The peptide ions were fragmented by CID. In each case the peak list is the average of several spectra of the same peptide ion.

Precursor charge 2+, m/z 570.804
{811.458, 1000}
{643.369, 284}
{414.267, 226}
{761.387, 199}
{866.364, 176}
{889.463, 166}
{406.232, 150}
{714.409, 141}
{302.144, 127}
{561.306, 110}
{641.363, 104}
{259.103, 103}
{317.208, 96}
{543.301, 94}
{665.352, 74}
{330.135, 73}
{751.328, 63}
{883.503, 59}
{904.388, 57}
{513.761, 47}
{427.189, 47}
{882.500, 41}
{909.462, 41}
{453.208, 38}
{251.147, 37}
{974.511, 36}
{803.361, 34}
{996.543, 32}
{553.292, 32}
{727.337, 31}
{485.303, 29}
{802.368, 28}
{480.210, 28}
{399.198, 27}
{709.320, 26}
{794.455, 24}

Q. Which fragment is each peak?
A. 317.21 y3; 414.27 y4; 485.30 y5; 643.37 y7; 714.41 y8; 811.46 y9; 406.23 y9^2+; 882.50 y10; 996.54 y12; 259.10 b4; 330.14 b5; 427.19 b6; 727.34 b10; 480.21 b7-H2O; 709.32 b10-H2O; 302.14 a5; 399.20 a6

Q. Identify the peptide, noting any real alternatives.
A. SGGGAPAASAPLGK (confidence 99%)